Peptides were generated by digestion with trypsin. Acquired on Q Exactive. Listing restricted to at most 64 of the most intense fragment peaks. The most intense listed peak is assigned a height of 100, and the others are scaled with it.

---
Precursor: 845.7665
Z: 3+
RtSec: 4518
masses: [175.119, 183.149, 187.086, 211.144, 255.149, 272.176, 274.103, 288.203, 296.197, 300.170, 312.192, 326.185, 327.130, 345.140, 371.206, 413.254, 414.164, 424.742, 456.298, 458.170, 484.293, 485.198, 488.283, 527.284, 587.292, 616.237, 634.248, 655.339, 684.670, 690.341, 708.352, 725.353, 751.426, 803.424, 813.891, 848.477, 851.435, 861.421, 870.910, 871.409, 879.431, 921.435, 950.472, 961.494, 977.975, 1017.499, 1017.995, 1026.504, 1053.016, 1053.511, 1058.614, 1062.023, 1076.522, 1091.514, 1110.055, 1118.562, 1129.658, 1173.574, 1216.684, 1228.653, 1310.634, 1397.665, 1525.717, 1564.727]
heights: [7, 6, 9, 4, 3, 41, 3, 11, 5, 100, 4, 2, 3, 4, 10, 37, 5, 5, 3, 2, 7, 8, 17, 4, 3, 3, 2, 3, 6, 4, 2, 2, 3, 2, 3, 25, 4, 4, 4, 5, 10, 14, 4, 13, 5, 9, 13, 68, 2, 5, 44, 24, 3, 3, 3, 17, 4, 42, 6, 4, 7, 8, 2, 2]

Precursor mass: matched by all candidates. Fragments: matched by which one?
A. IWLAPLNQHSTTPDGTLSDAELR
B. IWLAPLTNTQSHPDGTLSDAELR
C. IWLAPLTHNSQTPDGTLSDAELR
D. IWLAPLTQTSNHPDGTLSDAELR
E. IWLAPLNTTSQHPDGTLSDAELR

B, IWLAPLTNTQSHPDGTLSDAELR. Looking at matched b and y ions, we get 17 for A, 22 for B, 18 for C, 19 for D and 20 for E.

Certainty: near certain, 99%
Interpreted peaks:
- b2, 300.170
- y19++, 1026.504
- y11, 1173.574
- a2, 272.176
- b3, 413.254
- y20++, 1062.023
- y21++, 1118.562
- y4, 488.283
- y17++, 921.435
- y9, 961.494
- y19-NH3++, 1017.995
- y2, 288.203
- int(WLA), 371.206
- y19-H2O++, 1017.499
- y13, 1397.665
- b4, 484.293
- y12, 1310.634
- y1, 175.119
- int(PL-CO), 183.149
- y20-NH3++, 1053.511
- y18++, 977.975
- y16++ isotope, 871.409
- int(PLTNT), 527.284
- y16++, 870.910
- int(PL), 211.144
- y6, 690.341
- int(PLT), 312.192
- y21-NH3++, 1110.055
- int(PLTNTQ), 655.339
- y15++, 813.891
- y11++, 587.292
- int(DGT), 274.103
- a4, 456.298
- y10, 1076.522
- y7, 803.424
- y20+++, 708.352
- y20-H2O++, 1053.016
- y14, 1525.717